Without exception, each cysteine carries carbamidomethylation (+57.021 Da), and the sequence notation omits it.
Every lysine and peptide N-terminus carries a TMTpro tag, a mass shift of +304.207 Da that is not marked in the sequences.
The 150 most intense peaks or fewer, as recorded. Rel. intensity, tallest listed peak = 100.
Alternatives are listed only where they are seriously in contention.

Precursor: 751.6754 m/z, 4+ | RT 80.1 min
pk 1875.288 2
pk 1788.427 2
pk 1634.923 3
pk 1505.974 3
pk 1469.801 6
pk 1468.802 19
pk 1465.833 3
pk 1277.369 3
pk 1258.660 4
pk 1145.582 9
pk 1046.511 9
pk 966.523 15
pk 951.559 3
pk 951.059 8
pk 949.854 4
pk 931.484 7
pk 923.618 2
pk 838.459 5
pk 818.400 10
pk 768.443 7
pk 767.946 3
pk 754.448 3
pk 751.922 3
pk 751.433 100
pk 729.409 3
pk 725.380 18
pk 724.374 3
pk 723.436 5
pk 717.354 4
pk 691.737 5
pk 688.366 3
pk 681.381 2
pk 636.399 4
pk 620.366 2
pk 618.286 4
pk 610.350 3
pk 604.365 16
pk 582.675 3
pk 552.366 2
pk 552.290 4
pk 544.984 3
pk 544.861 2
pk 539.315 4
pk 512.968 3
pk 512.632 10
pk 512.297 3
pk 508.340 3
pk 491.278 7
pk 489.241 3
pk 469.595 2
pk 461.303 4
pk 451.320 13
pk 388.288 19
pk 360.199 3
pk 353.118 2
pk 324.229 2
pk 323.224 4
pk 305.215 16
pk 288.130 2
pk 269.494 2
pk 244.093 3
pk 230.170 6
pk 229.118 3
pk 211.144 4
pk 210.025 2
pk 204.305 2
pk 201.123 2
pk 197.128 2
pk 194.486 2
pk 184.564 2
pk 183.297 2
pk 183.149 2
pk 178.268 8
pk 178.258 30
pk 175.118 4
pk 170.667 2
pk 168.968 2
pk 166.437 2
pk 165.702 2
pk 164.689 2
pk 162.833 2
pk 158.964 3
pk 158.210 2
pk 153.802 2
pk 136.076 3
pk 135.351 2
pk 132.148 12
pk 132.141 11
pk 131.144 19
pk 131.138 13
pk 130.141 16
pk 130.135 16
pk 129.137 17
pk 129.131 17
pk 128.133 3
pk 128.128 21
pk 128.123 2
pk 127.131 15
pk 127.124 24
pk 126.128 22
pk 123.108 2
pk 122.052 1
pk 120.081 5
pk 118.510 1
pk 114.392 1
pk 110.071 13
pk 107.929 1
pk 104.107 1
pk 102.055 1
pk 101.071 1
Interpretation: SFADLQHKPLLVDLTVEEGQR
Posterior probability: 99%
Mods: only the fixed ones
Formula: C122[13C]14H221N31[15N]4O40
Precursor mass error: +1.3 ppm
Cleavages seen: 18 of 20
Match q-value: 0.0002
Protein's organism: Mus musculus
Fragment matches:
- immonium Q, 101.071
- immonium E, 102.055
- immonium H, 110.071
- immonium F, 120.081
- reporter ion, 126.128
- reporter ion, 127.124
- reporter ion, 127.131
- reporter ion, 128.123
- reporter ion, 128.128
- reporter ion, 128.133
- reporter ion, 129.131
- reporter ion, 129.137
- reporter ion, 130.135
- reporter ion, 130.141
- reporter ion, 131.138
- reporter ion, 131.144
- reporter ion, 132.141
- reporter ion, 132.148
- y1, 175.118
- PL-CO internal, 183.149
- TV internal, 201.123
- PL internal, 211.144
- DL internal, 229.118
- tag ion, 305.215
- PLL internal, 324.229
- y3, 360.199
- y4, 489.241
- b8³⁺, 512.632
- b8³⁺ 13C, 512.968
- b2, 539.315
- b9³⁺, 544.984
- b7²⁺, 552.290
- b10³⁺, 582.675
- b3, 610.350
- y5, 618.286
- b11³⁺, 620.366
- b13³⁺, 691.737
- y6, 717.354
- b4, 725.380
- b8²⁺, 768.443
- y7, 818.400
- b5, 838.459
- y8, 931.484
- y14²⁺, 951.059
- y14²⁺ 13C, 951.559
- b6, 966.523
- y9, 1046.511
- y10, 1145.582
- y11, 1258.660
- y13, 1468.802
- y13 13C, 1469.801

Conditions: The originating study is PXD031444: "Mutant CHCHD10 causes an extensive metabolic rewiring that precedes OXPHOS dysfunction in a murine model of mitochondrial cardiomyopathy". The biological material was derived from Mus musculus. Recorded for this sample: material: heart. The protein sample was treated with trypsin for digestion. The peptide ions were fragmented by HCD; the mass spectrometer was Orbitrap Fusion Lumos.